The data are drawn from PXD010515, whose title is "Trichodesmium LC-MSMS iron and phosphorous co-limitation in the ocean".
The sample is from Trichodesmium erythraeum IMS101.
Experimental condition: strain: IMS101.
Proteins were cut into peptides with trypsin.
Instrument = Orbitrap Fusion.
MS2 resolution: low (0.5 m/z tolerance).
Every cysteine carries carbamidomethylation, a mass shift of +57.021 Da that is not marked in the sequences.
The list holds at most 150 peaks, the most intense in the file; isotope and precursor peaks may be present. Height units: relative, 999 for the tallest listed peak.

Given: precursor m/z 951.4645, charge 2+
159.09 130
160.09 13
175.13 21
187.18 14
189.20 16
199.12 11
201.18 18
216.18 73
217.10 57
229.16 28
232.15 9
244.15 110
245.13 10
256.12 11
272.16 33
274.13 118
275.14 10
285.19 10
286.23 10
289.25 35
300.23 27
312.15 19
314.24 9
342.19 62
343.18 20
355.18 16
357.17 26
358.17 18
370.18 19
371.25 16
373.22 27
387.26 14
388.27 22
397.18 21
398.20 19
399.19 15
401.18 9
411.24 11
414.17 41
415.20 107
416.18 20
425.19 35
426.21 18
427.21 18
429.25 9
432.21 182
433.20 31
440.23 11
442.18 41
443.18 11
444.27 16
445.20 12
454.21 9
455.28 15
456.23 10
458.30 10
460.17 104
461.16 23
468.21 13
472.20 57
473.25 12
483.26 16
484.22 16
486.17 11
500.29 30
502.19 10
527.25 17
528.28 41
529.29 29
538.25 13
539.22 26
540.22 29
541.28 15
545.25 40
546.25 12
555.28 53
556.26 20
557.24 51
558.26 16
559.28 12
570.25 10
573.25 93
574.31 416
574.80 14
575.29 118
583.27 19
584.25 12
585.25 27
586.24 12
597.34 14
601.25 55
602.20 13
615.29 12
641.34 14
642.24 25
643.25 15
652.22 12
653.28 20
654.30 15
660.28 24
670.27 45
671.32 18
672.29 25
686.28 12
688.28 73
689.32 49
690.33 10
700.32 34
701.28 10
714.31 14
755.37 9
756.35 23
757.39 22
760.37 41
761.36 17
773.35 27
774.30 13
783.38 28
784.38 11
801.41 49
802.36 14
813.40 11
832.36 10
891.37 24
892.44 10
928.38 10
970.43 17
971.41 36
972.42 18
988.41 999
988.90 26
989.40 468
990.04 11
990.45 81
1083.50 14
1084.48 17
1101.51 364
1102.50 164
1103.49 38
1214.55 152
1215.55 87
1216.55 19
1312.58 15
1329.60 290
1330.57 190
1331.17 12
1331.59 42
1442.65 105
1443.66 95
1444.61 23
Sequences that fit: {"SEGWIDIIPMADWVGGR": 0.99}
Modified residues: none; Chemical formula: C86H128N22O25S; Theoretical neutral mass: 1900.9142 Da; Error: +0.1 ppm; Matched intensity: 61%; Cleavages seen: 14 of 16; Source protein: Glucose-6-phosphate isomerase (pgi, Q10XI2); Residues: 222-238; Precursor neutral mass: 1900.914 Da; Order taken from the database: S1-E2
Fragment ions: immonium W (159.09), y_1 (175.13), b_2 (217.10), y_3-NH3 (272.16), b_3 (274.13), y_3 (289.25), y_4 (388.27), a_4 (432.21), b_4-H2O (442.18), b_4-H2O 13C (443.18), b_4 (460.17), b_4 13C (461.16), a_5 (545.25), b_5-H2O (555.28), y_5-NH3 (557.24), y_5-NH3 13C (558.26), b_5 (573.25), y_5 (574.31), a_6 (660.28), b_6-H2O (670.27), y_6-NH3 (672.29), b_6 (688.28), y_6 (689.32), y_6 13C (690.33), y_7 (760.37), y_7 13C (761.36), a_7 (773.35), b_7-H2O (783.38), b_7-H2O 13C (784.38), b_7 (801.41), b_7 13C (802.36), y_8 (891.37), y_8 13C (892.44), y_9-NH3 (971.41), y_9-NH3 13C (972.42), y_9 (988.41), y_10 (1101.51), y_10 13C (1102.50), y_11 (1214.55), y_11 13C (1215.55), y_12 (1329.60), y_12 13C (1330.57), y_13 (1442.65), y_13 13C (1443.66)